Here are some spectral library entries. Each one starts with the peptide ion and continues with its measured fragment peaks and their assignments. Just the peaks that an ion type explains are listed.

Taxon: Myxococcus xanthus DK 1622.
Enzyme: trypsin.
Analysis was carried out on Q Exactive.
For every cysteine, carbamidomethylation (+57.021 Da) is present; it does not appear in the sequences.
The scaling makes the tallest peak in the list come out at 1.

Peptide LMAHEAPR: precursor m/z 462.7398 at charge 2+
m/z = 70.066, rel_int = 0.332, annotation = imm. P
m/z = 84.045, rel_int = 0.072, annotation = imm. E-H2O
m/z = 86.097, rel_int = 0.389, annotation = imm. L/I
m/z = 102.056, rel_int = 0.033, annotation = imm. E
m/z = 104.053, rel_int = 0.095, annotation = imm. M
m/z = 110.072, rel_int = 1.000, annotation = imm. H
m/z = 112.088, rel_int = 0.065, annotation = imm. R-NH3
m/z = 158.093, rel_int = 0.038, annotation = y_1-NH3+
m/z = 175.119, rel_int = 0.252, annotation = y_1+
m/z = 181.108, rel_int = 0.176, annotation = internal AH-CO
m/z = 209.103, rel_int = 0.255, annotation = internal AH
m/z = 217.137, rel_int = 0.456, annotation = a_2+
m/z = 245.132, rel_int = 0.187, annotation = b_2+
m/z = 255.146, rel_int = 0.074, annotation = y_2-NH3+
m/z = 267.110, rel_int = 0.035, annotation = internal HE
m/z = 272.172, rel_int = 0.103, annotation = y_2+
m/z = 305.159, rel_int = 0.683, annotation = y_5++
m/z = 331.672, rel_int = 0.035, annotation = y_6-H2O++
m/z = 338.146, rel_int = 0.050, annotation = internal AHE
m/z = 340.677, rel_int = 0.361, annotation = y_6++
m/z = 343.209, rel_int = 0.216, annotation = y_3+
m/z = 406.198, rel_int = 0.205, annotation = y_7++
m/z = 409.183, rel_int = 0.045, annotation = internal AHEA
m/z = 425.233, rel_int = 0.035, annotation = a_4+
m/z = 453.224, rel_int = 0.035, annotation = b_4+
m/z = 472.251, rel_int = 0.353, annotation = y_4+
m/z = 609.311, rel_int = 0.225, annotation = y_5+
m/z = 680.348, rel_int = 0.422, annotation = y_6+
m/z = 811.391, rel_int = 0.088, annotation = y_7+
Certainty: secure

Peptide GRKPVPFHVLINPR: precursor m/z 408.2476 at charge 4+
m/z = 120.081, rel_int = 0.298, annotation = imm. F
m/z = 158.092, rel_int = 0.093, annotation = y_1-NH3+
m/z = 169.134, rel_int = 0.494, annotation = internal PV-CO
m/z = 175.119, rel_int = 0.455, annotation = y_1+
m/z = 185.165, rel_int = 0.362, annotation = internal VL-CO
m/z = 197.104, rel_int = 0.142, annotation = b_2-NH3+
m/z = 197.129, rel_int = 0.099, annotation = internal PV
m/z = 209.140, rel_int = 0.161, annotation = internal HV-CO
m/z = 213.160, rel_int = 0.193, annotation = internal VL
m/z = 214.131, rel_int = 0.141, annotation = b_2+
m/z = 217.135, rel_int = 0.494, annotation = internal PF-CO
m/z = 220.142, rel_int = 0.143, annotation = b_4++
m/z = 237.134, rel_int = 0.201, annotation = internal HV
m/z = 245.130, rel_int = 0.109, annotation = internal PF
m/z = 255.145, rel_int = 0.309, annotation = y_2-NH3+
m/z = 269.677, rel_int = 0.108, annotation = b_5++
m/z = 272.172, rel_int = 0.458, annotation = y_2+
m/z = 285.135, rel_int = 0.147, annotation = internal FH
m/z = 342.225, rel_int = 0.459, annotation = b_3+
m/z = 369.188, rel_int = 0.136, annotation = y_3-NH3+
m/z = 382.188, rel_int = 0.377, annotation = internal PFH
m/z = 386.214, rel_int = 0.407, annotation = y_3+
m/z = 391.737, rel_int = 0.086, annotation = b_7++
m/z = 424.759, rel_int = 0.401, annotation = y_7++
m/z = 460.266, rel_int = 1.000, annotation = b_8++
m/z = 481.253, rel_int = 0.232, annotation = internal VPFH
m/z = 499.298, rel_int = 0.712, annotation = y_4+
m/z = 509.801, rel_int = 0.282, annotation = b_9++
m/z = 538.349, rel_int = 0.124, annotation = b_5+
m/z = 546.821, rel_int = 0.265, annotation = y_9++
m/z = 566.343, rel_int = 0.136, annotation = b_10++
m/z = 612.383, rel_int = 0.909, annotation = y_5+
m/z = 711.451, rel_int = 0.488, annotation = y_6+
m/z = 848.513, rel_int = 0.181, annotation = y_7+
Certainty: secure

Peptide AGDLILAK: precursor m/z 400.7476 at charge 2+
m/z = 84.081, rel_int = 0.128, annotation = imm. K-NH3
m/z = 86.097, rel_int = 1.000, annotation = imm. L/I
m/z = 88.040, rel_int = 0.040, annotation = imm. D
m/z = 101.071, rel_int = 0.235, annotation = a_2+
m/z = 129.066, rel_int = 0.344, annotation = b_2+
m/z = 129.102, rel_int = 0.387, annotation = y_1-H2O+
m/z = 130.086, rel_int = 0.073, annotation = y_1-NH3+
m/z = 147.113, rel_int = 0.193, annotation = y_1+
m/z = 200.139, rel_int = 0.059, annotation = y_2-H2O+
m/z = 201.123, rel_int = 0.080, annotation = y_2-NH3+
m/z = 218.150, rel_int = 0.206, annotation = y_2+
m/z = 244.093, rel_int = 0.166, annotation = b_3+
m/z = 286.140, rel_int = 0.091, annotation = internal GDL
m/z = 329.183, rel_int = 0.041, annotation = a_4+
m/z = 331.235, rel_int = 0.183, annotation = y_3+
m/z = 342.202, rel_int = 0.090, annotation = internal DLI
m/z = 357.176, rel_int = 0.046, annotation = b_4+
m/z = 444.318, rel_int = 0.108, annotation = y_4+
m/z = 557.401, rel_int = 0.071, annotation = y_5+
m/z = 672.430, rel_int = 0.090, annotation = y_6+
m/z = 729.450, rel_int = 0.136, annotation = y_7+
Certainty: secure